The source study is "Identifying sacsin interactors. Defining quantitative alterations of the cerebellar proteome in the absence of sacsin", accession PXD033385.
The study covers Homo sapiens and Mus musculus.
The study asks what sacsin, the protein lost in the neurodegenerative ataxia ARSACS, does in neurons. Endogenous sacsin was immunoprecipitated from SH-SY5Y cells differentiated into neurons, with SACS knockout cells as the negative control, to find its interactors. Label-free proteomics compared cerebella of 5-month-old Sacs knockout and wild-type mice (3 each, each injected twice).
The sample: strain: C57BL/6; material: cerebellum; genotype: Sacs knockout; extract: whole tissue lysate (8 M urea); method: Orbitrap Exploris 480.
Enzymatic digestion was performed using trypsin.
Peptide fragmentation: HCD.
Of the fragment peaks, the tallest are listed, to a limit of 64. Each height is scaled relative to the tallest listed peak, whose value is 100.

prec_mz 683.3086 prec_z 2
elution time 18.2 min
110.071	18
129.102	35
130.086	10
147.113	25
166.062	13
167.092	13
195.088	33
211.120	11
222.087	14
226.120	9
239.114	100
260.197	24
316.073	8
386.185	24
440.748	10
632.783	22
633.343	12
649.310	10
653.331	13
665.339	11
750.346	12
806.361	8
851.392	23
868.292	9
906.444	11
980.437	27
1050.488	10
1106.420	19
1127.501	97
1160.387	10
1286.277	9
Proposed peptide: THFETTC[Carbamidomethyl]NDIK
Certainty: 99%
Modifications: carbamidomethylation on C7; Mass error: -0.3 ppm; Matched intensity: 69%; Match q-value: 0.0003; Observed mass: 1364.603 Da; Peptide ends: one end was not made by the enzyme; Residues whose order the peaks leave open: T6-D9
Fragment annotation: immonium H (110.071); y1-18 (129.102); y1-17 (130.086); y1 (147.113); a2 (211.120); b2 (239.114); y2 (260.197); b3 (386.185); y10^2 (632.783); y6 (750.346); y7 (851.392); y8 (980.437); b9 (1106.420); y9 (1127.501)